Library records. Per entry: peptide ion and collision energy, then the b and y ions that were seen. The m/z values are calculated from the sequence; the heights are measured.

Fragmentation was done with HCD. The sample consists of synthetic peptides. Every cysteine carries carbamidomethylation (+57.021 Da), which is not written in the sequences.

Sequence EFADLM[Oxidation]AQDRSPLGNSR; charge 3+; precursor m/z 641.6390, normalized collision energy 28
```
175.119 / 0.020 (y1)
277.118 / 0.120 (b2)
322.180 / 0.050 (y6^2+)
348.155 / 0.010 (b3)
433.215 / 0.070 (y4)
443.746 / 0.140 (y8^2+)
463.182 / 0.020 (b4)
501.260 / 0.160 (y9^2+)
546.299 / 0.040 (y5)
565.289 / 0.250 (y10^2+)
576.266 / 0.010 (b5)
600.808 / 0.900 (y11^2+)
643.352 / 0.150 (y6)
674.325 / 0.960 (y12^2+)
730.384 / 0.050 (y7)
730.867 / 0.570 (y13^2+)
788.381 / 0.780 (y14^2+)
823.899 / 1.000 (y15^2+)
886.485 / 0.010 (y8)
897.434 / 0.050 (y16^2+)
```

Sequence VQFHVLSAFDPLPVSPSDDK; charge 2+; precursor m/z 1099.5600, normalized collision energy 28
```
512.262 / 0.400 (b4)
561.251 / 0.600 (y5)
611.330 / 0.800 (b5)
648.284 / 0.600 (y6)
724.414 / 0.400 (b6)
844.405 / 1.000 (y8)
882.483 / 0.200 (b8)
1054.542 / 1.000 (y10)
1144.579 / 0.600 (b10)
1169.568 / 0.200 (y11)
1354.715 / 0.400 (b12)
1587.790 / 0.200 (y15)
```

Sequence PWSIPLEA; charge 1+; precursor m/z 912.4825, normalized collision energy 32
```
219.098 / 0.179 (y2)
371.171 / 1.000 (b3)
484.255 / 0.155 (b4)
581.308 / 0.238 (b5)
694.392 / 0.155 (b6)
823.435 / 0.143 (b7)
```

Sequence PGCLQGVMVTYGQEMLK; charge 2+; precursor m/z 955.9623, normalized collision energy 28
```
147.113 / 0.097 (y1)
260.197 / 0.129 (y2)
315.112 / 0.516 (b3)
391.237 / 0.129 (y3)
428.196 / 0.387 (b4)
556.255 / 0.613 (b5)
613.276 / 0.097 (b6)
705.360 / 0.355 (y6)
712.345 / 0.645 (b7)
843.385 / 0.355 (b8)
868.423 / 0.258 (y7)
942.454 / 0.355 (b9)
969.471 / 0.709 (y8)
1068.539 / 0.452 (y9)
1199.580 / 1.000 (y10)
1298.648 / 0.258 (y11)
1355.670 / 0.807 (y12)
1483.728 / 0.290 (y13)
```